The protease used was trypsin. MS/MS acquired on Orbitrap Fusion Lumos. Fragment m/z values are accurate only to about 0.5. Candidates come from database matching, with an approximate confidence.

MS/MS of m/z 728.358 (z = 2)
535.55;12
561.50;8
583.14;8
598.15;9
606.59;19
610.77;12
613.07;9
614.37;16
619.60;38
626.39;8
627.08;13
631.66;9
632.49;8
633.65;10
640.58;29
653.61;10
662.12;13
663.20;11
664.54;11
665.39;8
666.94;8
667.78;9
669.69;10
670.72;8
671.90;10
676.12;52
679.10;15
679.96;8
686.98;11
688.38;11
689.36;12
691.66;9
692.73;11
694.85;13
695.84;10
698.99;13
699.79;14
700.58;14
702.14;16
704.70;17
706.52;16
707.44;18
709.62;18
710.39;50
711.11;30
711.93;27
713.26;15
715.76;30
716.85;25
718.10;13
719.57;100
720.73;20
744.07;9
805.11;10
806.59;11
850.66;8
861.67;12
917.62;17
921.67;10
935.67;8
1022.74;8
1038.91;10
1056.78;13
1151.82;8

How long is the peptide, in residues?
It has 15 residues.

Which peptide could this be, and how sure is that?
AHAAALALSESEQAS
Estimated probability: 99%
Also possible: none

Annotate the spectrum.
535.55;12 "none"
561.50;8 "none"
583.14;8 "none"
598.15;9 "none"
606.59;19 "none"
610.77;12 "none"
613.07;9 "none"
614.37;16 "none"
619.60;38 "none"
626.39;8 "none"
627.08;13 "none"
631.66;9 "none"
632.49;8 "none"
633.65;10 "none"
640.58;29 "none"
653.61;10 "none"
662.12;13 "none"
663.20;11 "none"
664.54;11 "none"
665.39;8 "none"
666.94;8 "none"
667.78;9 "none"
669.69;10 "none"
670.72;8 "none"
671.90;10 "none"
676.12;52 "b14²⁺"
679.10;15 "none"
679.96;8 "none"
686.98;11 "none"
688.38;11 "none"
689.36;12 "none"
691.66;9 "none"
692.73;11 "none"
694.85;13 "none"
695.84;10 "none"
698.99;13 "none"
699.79;14 "none"
700.58;14 "none"
702.14;16 "none"
704.70;17 "none"
706.52;16 "none"
707.44;18 "none"
709.62;18 "none"
710.39;50 "none"
711.11;30 "none"
711.93;27 "none"
713.26;15 "none"
715.76;30 "none"
716.85;25 "none"
718.10;13 "none"
719.57;100 "p-H2O²⁺"
720.73;20 "none"
744.07;9 "none"
805.11;10 "none"
806.59;11 "b9"
850.66;8 "none"
861.67;12 "none"
917.62;17 "none"
921.67;10 "none"
935.67;8 "b10"
1022.74;8 "b11"
1038.91;10 "none"
1056.78;13 "none"
1151.82;8 "b12"

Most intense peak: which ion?
At m/z 719.57 the ion is p-H2O²⁺, which denotes the whole peptide after loss of water.

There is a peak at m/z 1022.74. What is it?
The annotation at m/z 1022.74 is b11, which stands for the first 11 residues (AHAAALALSES), charge 1+.

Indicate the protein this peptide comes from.
MICOS complex subunit MIC60 (SELMODRAFT_443125, D8RYS8), residues 715 to 729 (other genes whose proteins hold it: 1).

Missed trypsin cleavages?
There are none.